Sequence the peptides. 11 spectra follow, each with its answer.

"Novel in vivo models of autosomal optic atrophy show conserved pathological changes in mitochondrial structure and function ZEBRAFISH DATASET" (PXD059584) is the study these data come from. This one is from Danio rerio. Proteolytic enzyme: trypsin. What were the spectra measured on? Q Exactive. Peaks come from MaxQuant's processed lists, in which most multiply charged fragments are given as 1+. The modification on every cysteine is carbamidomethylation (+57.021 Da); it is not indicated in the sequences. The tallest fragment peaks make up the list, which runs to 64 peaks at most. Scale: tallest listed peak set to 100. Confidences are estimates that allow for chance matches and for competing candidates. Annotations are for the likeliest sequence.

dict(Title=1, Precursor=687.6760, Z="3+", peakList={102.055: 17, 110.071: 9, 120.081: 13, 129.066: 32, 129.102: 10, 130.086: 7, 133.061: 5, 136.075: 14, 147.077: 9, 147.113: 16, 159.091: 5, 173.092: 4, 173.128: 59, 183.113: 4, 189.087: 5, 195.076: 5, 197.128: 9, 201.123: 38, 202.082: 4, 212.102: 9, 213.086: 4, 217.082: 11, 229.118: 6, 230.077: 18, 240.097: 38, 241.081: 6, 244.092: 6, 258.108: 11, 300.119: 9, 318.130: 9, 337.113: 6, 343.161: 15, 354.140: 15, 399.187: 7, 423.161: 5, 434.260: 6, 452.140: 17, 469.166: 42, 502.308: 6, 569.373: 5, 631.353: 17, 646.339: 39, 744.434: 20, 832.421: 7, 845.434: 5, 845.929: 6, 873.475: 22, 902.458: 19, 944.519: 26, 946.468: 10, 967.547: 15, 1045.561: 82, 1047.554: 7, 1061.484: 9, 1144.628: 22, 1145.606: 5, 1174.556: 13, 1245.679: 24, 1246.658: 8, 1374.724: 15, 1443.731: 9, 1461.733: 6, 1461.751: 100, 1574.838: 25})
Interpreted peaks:
| m/z | ion |
|---|---|
| 1461.751 | y13 |
| 1045.561 | y9 |
| 173.128 | internal IS-CO |
| 469.166 | b4-H2O |
| 201.123 | internal IS |
| 240.097 | b2-H2O |
| 944.519 | y8 |
| 1574.838 | y14 |
| 1245.679 | y11 |
| 873.475 | y7 |
| 1144.628 | y10 |
| 744.434 | y6 |
| 902.458 | y16(2+) |
| 230.077 | internal ND |
| 631.353 | y5 |
| 102.055 | a1 |
| 147.113 | y1 |
| 343.161 | internal NDI |
| 1374.724 | y12 |
| 354.140 | b3-H2O |
| 258.108 | b2 |
| 217.082 | internal SE |
| 129.102 | y1-H2O |
| 300.119 | internal SET-H2O |
| 1443.731 | y13-H2O |
| 318.130 | internal SET |
| 130.086 | y1-NH3 |
| 502.308 | y4 |
| 845.929 | y15(2+) M+1 |
| 229.118 | internal DI |
| 241.081 | b2-NH3 |
| 845.434 | y15(2+) |
| 189.087 | internal SE-CO |
| 183.113 | internal IS-H2O |
| 202.082 | internal ND-CO |
| 173.092 | internal TA |
Possible sequences:
#1 EQNDISETVTAELEQARK | 99%
Precursor error: +1.9 ppm
Bond coverage: 14 of 17
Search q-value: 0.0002

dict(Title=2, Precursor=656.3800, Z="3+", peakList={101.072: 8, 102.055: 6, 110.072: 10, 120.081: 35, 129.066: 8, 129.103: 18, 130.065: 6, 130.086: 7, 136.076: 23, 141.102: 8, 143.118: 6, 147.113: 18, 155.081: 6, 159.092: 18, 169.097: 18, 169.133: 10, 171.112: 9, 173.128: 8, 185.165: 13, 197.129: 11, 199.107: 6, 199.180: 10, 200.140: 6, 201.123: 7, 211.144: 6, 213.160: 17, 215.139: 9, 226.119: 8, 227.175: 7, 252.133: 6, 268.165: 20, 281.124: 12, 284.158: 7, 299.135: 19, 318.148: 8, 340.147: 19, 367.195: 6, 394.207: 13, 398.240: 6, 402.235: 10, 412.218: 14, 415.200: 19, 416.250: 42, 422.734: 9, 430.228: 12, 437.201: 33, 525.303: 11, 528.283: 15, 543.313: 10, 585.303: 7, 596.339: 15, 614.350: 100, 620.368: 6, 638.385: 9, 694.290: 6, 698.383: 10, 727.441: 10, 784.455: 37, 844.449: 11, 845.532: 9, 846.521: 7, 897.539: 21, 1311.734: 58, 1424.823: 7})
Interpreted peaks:
| m/z | ion |
|---|---|
| 614.350 | y6 |
| 1311.734 | y13 |
| 416.250 | y4 |
| 784.455 | y8 |
| 897.539 | y9 |
| 268.165 | internal PAV |
| 415.200 | internal PAVM(+15.99) |
| 299.135 | b4-H2O |
| 129.103 | y1-H2O |
| 147.113 | y1 |
| 169.097 | internal PA |
| 596.339 | y6-H2O |
| 528.283 | internal PAVM(+15.99)L |
| 412.218 | b5-H2O |
| 430.228 | b5 |
| 197.129 | internal TI-H2O |
| 525.303 | b6-H2O |
| 727.441 | y7 |
| 199.180 | internal IL-CO |
| 543.313 | b6 |
| 402.235 | a5 |
| 215.139 | internal TI |
| 171.112 | internal AV |
| 638.385 | b7-H2O |
| 101.072 | a2 |
| 318.148 | internal AVM(+15.99) |
| 141.102 | internal PA-CO |
| 129.066 | b2 |
| 1424.823 | y14 |
| 585.303 | internal PAVM(+15.99)LG |
| 130.086 | y1-NH3 |
| 227.175 | internal IL |
| 201.123 | y2-NH3 |
| 199.107 | internal PT |
| 143.118 | internal AV-CO |
| 200.140 | y2-H2O |
| 211.144 | internal LP |
| 398.240 | y4-H2O |
Possible sequences:
#1 AGSTILLPAVM(+15.99)LGIPTPTAK | 99%
Precursor error: +0.4 ppm
Bond coverage: 10 of 19
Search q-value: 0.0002

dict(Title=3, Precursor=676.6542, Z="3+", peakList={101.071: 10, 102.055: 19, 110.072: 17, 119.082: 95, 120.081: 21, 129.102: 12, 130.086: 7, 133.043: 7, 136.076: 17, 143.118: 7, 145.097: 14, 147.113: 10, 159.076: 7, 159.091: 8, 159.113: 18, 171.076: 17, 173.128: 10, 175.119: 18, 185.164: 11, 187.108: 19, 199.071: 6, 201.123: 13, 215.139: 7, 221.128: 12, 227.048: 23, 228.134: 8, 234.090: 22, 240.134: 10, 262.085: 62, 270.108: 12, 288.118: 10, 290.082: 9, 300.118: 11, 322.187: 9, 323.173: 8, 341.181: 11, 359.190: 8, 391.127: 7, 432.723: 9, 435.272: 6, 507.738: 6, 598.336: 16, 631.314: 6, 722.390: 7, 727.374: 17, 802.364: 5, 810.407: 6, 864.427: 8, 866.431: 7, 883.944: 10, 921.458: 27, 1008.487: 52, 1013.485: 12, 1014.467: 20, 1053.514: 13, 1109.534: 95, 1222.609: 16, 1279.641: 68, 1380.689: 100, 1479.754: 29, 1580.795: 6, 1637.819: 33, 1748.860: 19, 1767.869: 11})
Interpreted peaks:
| m/z | ion |
|---|---|
| 1380.689 | y12 |
| 1109.534 | y9 |
| 1279.641 | y11 |
| 262.085 | b2 |
| 1008.487 | y8 |
| 1637.819 | y15 |
| 1479.754 | y13 |
| 921.458 | y7 |
| 234.090 | a2 |
| 120.081 | Imm-F |
| 102.055 | Imm-E |
| 1748.860 | y16-H2O |
| 175.119 | y1 |
| 727.374 | y5 |
| 136.076 | Imm-Y |
| 110.072 | Imm-H |
| 1222.609 | y10 |
| 598.336 | y4 |
| 201.123 | internal TV |
| 270.108 | internal EGT-H2O |
| 288.118 | internal EGT |
| 173.128 | internal TV-CO |
| 883.944 | y16(2+) |
| 432.723 | y6(2+) |
| 290.082 | internal CE |
| 322.187 | y2 |
| 864.427 | y6 |
| 359.190 | internal GTVT |
| 133.043 | Imm-C(cam) |
| 391.127 | b3 |
| 215.139 | internal LT |
| 159.076 | internal GT |
| 1580.795 | y14 |
| 435.272 | y3 |
| 810.407 | y15-H2O(2+) |
| 631.314 | y11-H2O(2+) |
Possible sequences:
#1 TCEGTVTGLTSGHEYLFR | 99%
Precursor error: -0.5 ppm
Bond coverage: 16 of 17
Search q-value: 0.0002

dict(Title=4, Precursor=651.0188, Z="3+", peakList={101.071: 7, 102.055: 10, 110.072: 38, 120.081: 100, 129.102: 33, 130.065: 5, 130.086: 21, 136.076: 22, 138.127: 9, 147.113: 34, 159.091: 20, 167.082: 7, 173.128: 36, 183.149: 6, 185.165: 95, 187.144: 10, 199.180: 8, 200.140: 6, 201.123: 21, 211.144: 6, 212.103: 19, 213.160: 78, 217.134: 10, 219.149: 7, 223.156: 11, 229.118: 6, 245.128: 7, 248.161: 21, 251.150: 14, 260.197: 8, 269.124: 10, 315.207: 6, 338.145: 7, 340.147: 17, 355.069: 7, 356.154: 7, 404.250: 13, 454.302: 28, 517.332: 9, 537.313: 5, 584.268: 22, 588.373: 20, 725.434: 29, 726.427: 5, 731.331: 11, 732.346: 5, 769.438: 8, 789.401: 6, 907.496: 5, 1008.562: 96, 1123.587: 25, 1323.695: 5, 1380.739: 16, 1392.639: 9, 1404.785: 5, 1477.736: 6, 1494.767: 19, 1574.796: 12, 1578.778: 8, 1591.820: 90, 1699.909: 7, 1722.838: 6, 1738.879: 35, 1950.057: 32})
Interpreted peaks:
| m/z | ion |
|---|---|
| 120.081 | Imm-F |
| 1008.562 | y9 |
| 185.165 | a2 |
| 1591.820 | y15 |
| 213.160 | b2 |
| 110.072 | Imm-H |
| 173.128 | internal SI-CO |
| 1738.879 | y16 |
| 147.113 | y1 |
| 129.102 | y1-H2O |
| 725.434 | y7 |
| 1123.587 | y10 |
| 584.268 | internal PNGSID |
| 201.123 | internal SI |
| 130.086 | y1-NH3 |
| 248.161 | y2 |
| 588.373 | y6 |
| 159.091 | Imm-W |
| 1494.767 | y14 |
| 212.103 | internal PN |
| 404.250 | y4 |
| 1574.796 | y15-NH3 |
| 217.134 | internal FP-CO |
| 269.124 | internal PNG |
| 517.332 | y5 |
| 356.154 | internal PNGS |
| 245.128 | internal FP |
| 1477.736 | y14-NH3 |
| 229.118 | internal ID |
| 1323.695 | y12 |
Possible sequences:
#1 IVFPNGSIDPWHALGVTK | 99%
Precursor error: -0.9 ppm
Bond coverage: 12 of 17
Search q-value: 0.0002

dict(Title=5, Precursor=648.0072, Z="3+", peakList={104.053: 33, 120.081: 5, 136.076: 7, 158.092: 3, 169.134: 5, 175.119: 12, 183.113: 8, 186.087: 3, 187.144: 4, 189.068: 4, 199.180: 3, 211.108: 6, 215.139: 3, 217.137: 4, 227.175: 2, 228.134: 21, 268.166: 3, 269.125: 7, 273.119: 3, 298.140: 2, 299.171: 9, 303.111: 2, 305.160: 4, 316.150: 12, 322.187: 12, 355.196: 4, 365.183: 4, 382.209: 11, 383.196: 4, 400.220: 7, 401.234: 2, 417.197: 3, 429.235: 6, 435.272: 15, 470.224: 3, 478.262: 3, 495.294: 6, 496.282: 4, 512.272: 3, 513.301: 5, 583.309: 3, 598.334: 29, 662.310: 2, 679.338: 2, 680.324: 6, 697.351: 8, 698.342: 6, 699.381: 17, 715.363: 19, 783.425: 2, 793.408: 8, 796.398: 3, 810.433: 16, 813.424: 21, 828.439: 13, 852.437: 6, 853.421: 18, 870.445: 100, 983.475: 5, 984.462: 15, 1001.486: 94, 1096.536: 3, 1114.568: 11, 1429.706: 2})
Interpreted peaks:
| m/z | ion |
|---|---|
| 870.445 | y7 |
| 1001.486 | y8 |
| 104.053 | Imm-M |
| 598.334 | y4 |
| 228.134 | b2 |
| 813.424 | y6 |
| 715.363 | b7 |
| 853.421 | y7-NH3 |
| 699.381 | y5 |
| 810.433 | b8-H2O |
| 984.462 | y8-NH3 |
| 435.272 | y3 |
| 828.439 | b8 |
| 175.119 | y1 |
| 322.187 | y2 |
| 316.150 | internal ISD |
| 1114.568 | y9 |
| 382.209 | b4-H2O |
| 299.171 | b3 |
| 697.351 | b7-H2O |
| 136.076 | Imm-Y |
| 400.220 | b4 |
| 495.294 | b5-H2O |
| 429.235 | internal ISDL |
| 211.108 | b2-NH3 |
| 852.437 | y7-H2O |
| 513.301 | b5 |
| 983.475 | y8-H2O |
| 120.081 | Imm-F |
| 305.160 | y2-NH3 |
| 189.068 | internal MG |
| 187.144 | internal TI-CO |
| 383.196 | b4-NH3 |
| 796.398 | y6-NH3 |
| 583.309 | b6-NH3 |
| 199.180 | internal LI-CO |
| 273.119 | internal GNT |
| 186.087 | internal NA |
| 215.139 | internal TI |
| 158.092 | y1-NH3 |
| 417.197 | internal TISD |
| 303.111 | internal MGN |
| 227.175 | internal LI |
| 298.140 | internal ISD-H2O |
| 1429.706 | y12 |
Possible sequences:
#1 LNATISDLIMGNTYIFR | 99%
Precursor error: -1.7 ppm
Bond coverage: 14 of 16
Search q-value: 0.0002

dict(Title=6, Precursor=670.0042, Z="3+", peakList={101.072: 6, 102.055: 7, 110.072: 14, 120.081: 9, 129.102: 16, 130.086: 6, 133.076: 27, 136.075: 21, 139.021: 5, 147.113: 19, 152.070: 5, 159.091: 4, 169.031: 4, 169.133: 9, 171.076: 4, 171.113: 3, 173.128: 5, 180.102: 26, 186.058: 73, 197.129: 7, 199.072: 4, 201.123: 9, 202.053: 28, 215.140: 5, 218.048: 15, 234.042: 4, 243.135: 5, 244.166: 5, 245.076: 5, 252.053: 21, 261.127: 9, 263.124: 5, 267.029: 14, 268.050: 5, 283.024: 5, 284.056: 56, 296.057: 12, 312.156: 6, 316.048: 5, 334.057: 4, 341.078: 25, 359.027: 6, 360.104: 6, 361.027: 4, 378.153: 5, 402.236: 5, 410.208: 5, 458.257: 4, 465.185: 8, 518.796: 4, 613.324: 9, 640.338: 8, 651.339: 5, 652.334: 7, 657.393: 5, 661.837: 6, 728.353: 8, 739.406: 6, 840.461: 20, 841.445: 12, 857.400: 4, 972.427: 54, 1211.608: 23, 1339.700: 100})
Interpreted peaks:
| m/z | ion |
|---|---|
| 972.427 | b8 |
| 840.461 | y8 |
| 147.113 | y1 |
| 129.102 | y1-H2O |
| 110.072 | Imm-H |
| 613.324 | b5 |
| 640.338 | y6 |
| 728.353 | b6 |
| 102.055 | a1 |
| 739.406 | y7 |
| 312.156 | y6-NH3(2+) |
| 130.086 | y1-NH3 |
| 360.104 | internal DED |
| 402.236 | y4 |
| 244.166 | y2 |
| 245.076 | b2 |
| 518.796 | y10(2+) |
| 857.400 | b7 |
Possible sequences:
#1 (+42.01)-SDRIVDEDPVTVTHTGPK | 99%
Precursor error: -0.1 ppm
Bond coverage: 11 of 17
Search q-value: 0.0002

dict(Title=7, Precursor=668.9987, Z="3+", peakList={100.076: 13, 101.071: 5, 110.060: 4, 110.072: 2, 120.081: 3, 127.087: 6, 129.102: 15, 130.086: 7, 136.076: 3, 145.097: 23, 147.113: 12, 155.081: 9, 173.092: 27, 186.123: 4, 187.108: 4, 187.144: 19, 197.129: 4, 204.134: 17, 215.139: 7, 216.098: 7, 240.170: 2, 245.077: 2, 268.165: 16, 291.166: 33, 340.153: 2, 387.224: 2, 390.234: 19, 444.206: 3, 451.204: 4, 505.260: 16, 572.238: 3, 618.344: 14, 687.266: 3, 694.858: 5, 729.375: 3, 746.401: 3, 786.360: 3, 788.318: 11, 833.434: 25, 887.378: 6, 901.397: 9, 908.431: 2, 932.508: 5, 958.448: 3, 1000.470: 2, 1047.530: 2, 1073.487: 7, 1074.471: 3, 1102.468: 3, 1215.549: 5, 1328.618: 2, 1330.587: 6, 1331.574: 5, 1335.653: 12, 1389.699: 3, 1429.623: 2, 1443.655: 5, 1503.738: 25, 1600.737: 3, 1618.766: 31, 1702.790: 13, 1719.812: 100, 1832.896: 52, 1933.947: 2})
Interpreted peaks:
| m/z | ion |
|---|---|
| 1719.812 | y16 |
| 1832.896 | y17 |
| 291.166 | y3 |
| 1618.766 | y15 |
| 173.092 | b2 |
| 833.434 | y8 |
| 1503.738 | y14 |
| 145.097 | a2 |
| 390.234 | y4 |
| 187.144 | internal TI-CO |
| 204.134 | y2 |
| 505.260 | y5 |
| 268.165 | b3-H2O |
| 129.102 | y1-H2O |
| 618.344 | y6 |
| 1702.790 | y16-NH3 |
| 147.113 | y1 |
| 155.081 | b2-H2O |
| 215.139 | internal TI |
| 130.086 | y1-NH3 |
| 216.098 | internal SQ |
| 1073.487 | b10 |
| 694.858 | y13(2+) |
| 932.508 | y9 |
| 101.071 | Imm-Q |
| 187.108 | y2-NH3 |
| 197.129 | internal TI-H2O |
| 186.123 | y2-H2O |
| 444.206 | internal SQID |
| 729.375 | y7-NH3 |
| 958.448 | b9 |
| 746.401 | y7 |
| 908.431 | y17-NH3(2+) |
| 1933.947 | y18 |
| 387.224 | b4 |
| 1047.530 | y10 |
Possible sequences:
#1 ATITDDRGQDVSQIDVSGK | 99%
Precursor error: -0.9 ppm
Bond coverage: 16 of 18
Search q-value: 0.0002

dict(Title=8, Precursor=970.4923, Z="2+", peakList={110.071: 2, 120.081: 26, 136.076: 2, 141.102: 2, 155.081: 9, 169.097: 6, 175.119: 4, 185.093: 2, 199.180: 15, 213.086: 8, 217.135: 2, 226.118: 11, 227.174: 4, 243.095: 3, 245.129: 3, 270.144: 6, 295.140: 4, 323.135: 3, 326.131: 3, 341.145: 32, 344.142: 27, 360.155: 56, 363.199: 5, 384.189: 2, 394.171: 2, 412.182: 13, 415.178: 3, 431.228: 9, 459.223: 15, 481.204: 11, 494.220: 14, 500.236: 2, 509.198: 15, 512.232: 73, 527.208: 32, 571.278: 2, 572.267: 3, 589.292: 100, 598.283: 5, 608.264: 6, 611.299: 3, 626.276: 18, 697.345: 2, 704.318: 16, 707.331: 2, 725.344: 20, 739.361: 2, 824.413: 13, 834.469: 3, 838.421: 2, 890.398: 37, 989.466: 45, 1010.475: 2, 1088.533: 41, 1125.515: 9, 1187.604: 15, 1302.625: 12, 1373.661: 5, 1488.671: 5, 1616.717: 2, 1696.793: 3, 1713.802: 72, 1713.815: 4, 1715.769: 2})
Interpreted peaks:
| m/z | ion |
|---|---|
| 589.292 | y5 |
| 1713.802 | y16 |
| 989.466 | y8 |
| 1088.533 | y9 |
| 890.398 | y7 |
| 341.145 | internal PGAD |
| 527.208 | internal PGADAD |
| 704.318 | y6 |
| 199.180 | a2 |
| 1187.604 | y10 |
| 412.182 | internal PGADA |
| 1302.625 | y11 |
| 226.118 | internal PGA |
| 155.081 | internal PG |
| 213.086 | internal DP |
| 363.199 | y3 |
| 1373.661 | y12 |
| 175.119 | y1 |
| 227.174 | b2 |
| 415.178 | internal PEST |
| 572.267 | y5-NH3 |
| 185.093 | internal DP-CO |
| 571.278 | y5-H2O |
Possible sequences:
#1 IIPGADADVVVWDPESTR | 99%
Precursor error: +0.7 ppm
Bond coverage: 11 of 17
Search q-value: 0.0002

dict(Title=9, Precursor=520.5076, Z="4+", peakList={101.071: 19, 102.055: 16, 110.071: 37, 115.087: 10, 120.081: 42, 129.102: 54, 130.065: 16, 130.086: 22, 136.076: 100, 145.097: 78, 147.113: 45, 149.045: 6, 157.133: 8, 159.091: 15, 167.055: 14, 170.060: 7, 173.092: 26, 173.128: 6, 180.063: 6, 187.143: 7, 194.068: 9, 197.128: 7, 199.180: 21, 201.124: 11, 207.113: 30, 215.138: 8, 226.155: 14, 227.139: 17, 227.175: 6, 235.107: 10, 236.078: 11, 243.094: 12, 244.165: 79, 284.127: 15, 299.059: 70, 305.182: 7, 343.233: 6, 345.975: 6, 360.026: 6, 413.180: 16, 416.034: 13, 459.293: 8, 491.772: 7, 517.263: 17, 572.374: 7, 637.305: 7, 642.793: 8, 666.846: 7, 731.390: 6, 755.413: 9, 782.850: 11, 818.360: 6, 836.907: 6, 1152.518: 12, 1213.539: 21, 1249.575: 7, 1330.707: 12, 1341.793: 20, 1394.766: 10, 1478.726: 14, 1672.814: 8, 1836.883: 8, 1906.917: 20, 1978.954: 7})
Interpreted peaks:
| m/z | ion |
|---|---|
| 136.076 | Imm-Y |
| 244.165 | y2 |
| 145.097 | a2 |
| 129.102 | y1-H2O |
| 147.113 | y1 |
| 120.081 | Imm-F |
| 110.071 | Imm-H |
| 207.113 | internal AY-CO |
| 173.092 | b2 |
| 130.086 | y1-NH3 |
| 1906.917 | y16 |
| 227.139 | y2-NH3 |
| 102.055 | Imm-E |
| 413.180 | internal PWE |
| 159.091 | Imm-W |
| 226.155 | y2-H2O |
| 1478.726 | y12 |
| 235.107 | internal AY |
| 755.413 | y6 |
| 1672.814 | y14 |
| 197.128 | internal VP |
| 836.907 | y14(2+) |
| 343.233 | y3 |
Possible sequences:
#1 TAAYGHFGRESFPWEVPK | 90%
Precursor error: +0.1 ppm
Bond coverage: 7 of 17
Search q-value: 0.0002

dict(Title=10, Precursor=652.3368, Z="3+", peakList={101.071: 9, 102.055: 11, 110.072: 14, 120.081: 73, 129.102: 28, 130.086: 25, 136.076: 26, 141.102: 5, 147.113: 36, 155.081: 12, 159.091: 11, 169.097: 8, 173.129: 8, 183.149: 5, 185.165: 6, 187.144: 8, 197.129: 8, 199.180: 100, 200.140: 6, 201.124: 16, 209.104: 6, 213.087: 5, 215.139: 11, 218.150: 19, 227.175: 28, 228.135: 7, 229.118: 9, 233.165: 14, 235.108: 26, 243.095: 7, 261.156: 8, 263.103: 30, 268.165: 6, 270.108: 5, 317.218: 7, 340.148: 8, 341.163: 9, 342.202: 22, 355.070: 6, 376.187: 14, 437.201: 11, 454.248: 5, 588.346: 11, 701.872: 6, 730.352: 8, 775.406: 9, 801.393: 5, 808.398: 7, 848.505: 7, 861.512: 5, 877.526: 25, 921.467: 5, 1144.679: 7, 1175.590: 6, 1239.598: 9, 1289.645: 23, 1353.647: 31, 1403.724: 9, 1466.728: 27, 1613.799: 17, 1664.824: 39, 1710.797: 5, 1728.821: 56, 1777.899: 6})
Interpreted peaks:
| m/z | ion |
|---|---|
| 199.180 | a2 |
| 120.081 | Imm-F |
| 1728.821 | y14 |
| 1664.824 | y14-CH4SO |
| 147.113 | y1 |
| 1353.647 | y11 |
| 263.103 | internal DF |
| 227.175 | b2 |
| 129.102 | y1-H2O |
| 1466.728 | y12 |
| 235.108 | internal DF-CO |
| 130.086 | y1-NH3 |
| 1289.645 | y11-CH4SO |
| 342.202 | b3 |
| 218.150 | y2 |
| 1613.799 | y13 |
| 201.124 | y2-NH3 |
| 376.187 | internal LDF |
| 102.055 | Imm-E |
| 588.346 | y5 |
| 229.118 | internal LD |
| 1239.598 | y10 |
| 317.218 | y3 |
| 848.505 | y7 |
| 228.135 | internal IN |
| 200.140 | y2-H2O |
| 921.467 | y15(2+) |
Possible sequences:
#1 LLDFINDEM(+15.99)FIRDVAK | 99%
Precursor error: +0.8 ppm
Bond coverage: 11 of 15
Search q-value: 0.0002

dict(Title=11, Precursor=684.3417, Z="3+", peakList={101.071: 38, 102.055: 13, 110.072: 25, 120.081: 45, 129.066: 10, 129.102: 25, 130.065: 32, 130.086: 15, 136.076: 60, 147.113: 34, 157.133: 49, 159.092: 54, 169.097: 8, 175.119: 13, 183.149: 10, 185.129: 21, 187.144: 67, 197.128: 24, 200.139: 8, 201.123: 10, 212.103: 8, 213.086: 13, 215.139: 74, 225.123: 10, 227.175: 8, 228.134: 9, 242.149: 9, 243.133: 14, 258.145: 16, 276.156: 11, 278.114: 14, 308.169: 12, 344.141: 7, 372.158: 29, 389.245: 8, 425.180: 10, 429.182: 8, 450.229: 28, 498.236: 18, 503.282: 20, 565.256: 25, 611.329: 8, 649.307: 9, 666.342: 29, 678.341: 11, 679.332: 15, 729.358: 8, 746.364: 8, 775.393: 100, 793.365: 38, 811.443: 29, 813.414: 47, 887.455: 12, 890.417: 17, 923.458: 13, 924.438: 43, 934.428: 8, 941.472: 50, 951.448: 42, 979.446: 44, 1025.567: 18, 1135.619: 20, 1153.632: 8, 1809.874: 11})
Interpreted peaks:
| m/z | ion |
|---|---|
| 215.139 | a2 |
| 136.076 | Imm-Y |
| 159.092 | Imm-W |
| 941.472 | y7 |
| 813.414 | y6 |
| 120.081 | Imm-F |
| 979.446 | b8-H2O |
| 924.438 | y7-NH3 |
| 793.365 | b7-H2O |
| 101.071 | Imm-Q |
| 147.113 | y1 |
| 372.158 | b3-H2O |
| 666.342 | y5 |
| 129.102 | y1-H2O |
| 110.072 | Imm-H |
| 503.282 | y4 |
| 258.145 | y2-H2O |
| 130.086 | y1-NH3 |
| 679.332 | b6-H2O |
| 243.133 | b2 |
| 278.114 | internal YN |
| 102.055 | a1 |
| 923.458 | y7-H2O |
| 308.169 | internal GLH |
| 276.156 | y2 |
| 678.341 | prec-H2O(3+) |
| 225.123 | b2-H2O |
| 425.180 | internal FYN |
| 228.134 | internal NL |
| 242.149 | internal IQ |
| 429.182 | b4-H2O |
| 389.245 | y3 |
| 746.364 | y11(2+) |
| 200.139 | internal NL-CO |
Possible sequences:
#1 EIM(+15.99)GLHNWIQFYNLEK | 99%
Precursor error: +2.5 ppm
Bond coverage: 9 of 15
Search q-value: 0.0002